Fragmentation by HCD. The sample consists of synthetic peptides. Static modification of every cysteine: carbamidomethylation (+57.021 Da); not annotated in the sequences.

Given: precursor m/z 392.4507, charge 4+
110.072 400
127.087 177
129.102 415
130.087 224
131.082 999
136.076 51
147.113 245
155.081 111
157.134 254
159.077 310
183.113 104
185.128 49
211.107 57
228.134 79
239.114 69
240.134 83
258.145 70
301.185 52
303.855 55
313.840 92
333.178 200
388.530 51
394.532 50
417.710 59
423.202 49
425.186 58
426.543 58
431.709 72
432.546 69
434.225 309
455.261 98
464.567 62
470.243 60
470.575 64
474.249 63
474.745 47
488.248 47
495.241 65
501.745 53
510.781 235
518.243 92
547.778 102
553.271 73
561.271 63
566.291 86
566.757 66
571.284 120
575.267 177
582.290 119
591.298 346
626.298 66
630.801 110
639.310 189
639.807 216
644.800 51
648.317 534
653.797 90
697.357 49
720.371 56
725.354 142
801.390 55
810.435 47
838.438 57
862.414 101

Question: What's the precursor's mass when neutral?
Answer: First m/z − 1.00728, then × 4: 1565.774 Da.

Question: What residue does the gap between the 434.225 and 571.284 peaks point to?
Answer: The difference is 137.059, which corresponds to histidine (H), residue mass 137.059.

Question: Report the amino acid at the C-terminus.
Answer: Residue: lysine (K).

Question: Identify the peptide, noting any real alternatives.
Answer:
  SALNSHRMVHTGEK | very strong, 99%

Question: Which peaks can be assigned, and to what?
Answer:
110.072,imm. H
129.102,y1-H2O
130.087,y1-NH3
131.082,a2
147.113,y1
157.134,AL-CO internal
159.077,b2
185.128,AL internal
228.134,LN internal
239.114,HT internal
258.145,y2-H2O
333.178,y3
394.532,y10+++
432.546,y11+++
434.225,y4
470.243,y12+++
470.575,y12+++ isotope
495.241,NSHR internal
547.778,y9++
553.271,y5-H2O
571.284,y5
582.290,y10-H2O++
591.298,y10++
639.310,y11-H2O++
639.807,y11-NH3++
648.317,y11++
801.390,y7

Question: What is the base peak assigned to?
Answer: The signal at m/z 131.082 is annotated a2: the first 2 residues (SA), charge 1+, minus CO.

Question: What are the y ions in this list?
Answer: y1, y3, y4, y5, y7, y9, y10, y11 and y12.

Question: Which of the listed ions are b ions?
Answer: b2.